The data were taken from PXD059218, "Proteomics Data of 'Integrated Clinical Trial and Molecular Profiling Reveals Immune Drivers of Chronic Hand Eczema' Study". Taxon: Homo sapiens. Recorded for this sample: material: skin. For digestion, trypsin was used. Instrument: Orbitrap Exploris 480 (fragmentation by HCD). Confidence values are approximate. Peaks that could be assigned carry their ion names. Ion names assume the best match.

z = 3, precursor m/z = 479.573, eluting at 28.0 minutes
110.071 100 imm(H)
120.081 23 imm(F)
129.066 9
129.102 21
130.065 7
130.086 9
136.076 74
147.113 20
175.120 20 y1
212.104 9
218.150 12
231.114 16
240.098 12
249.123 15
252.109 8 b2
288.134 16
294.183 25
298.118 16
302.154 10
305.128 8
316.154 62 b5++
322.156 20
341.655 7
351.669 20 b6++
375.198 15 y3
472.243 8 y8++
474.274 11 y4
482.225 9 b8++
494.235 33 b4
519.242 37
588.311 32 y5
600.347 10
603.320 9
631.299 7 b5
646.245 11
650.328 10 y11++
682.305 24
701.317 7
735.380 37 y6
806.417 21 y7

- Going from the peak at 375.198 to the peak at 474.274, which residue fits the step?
  That is a gap of 99.076, so it matches valine (V) (residue mass 99.068).

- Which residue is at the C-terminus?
  Arginine [R].

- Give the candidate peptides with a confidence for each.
  HNLEHAFNVAER - 99%

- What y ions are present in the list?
  y1, y3, y4, y5, y6, y7, y8 and y11.

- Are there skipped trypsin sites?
  No missed sites.

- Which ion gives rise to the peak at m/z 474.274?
  The ion at m/z 474.274 is y4, corresponding to the last 4 residues (VAER), charge 1+.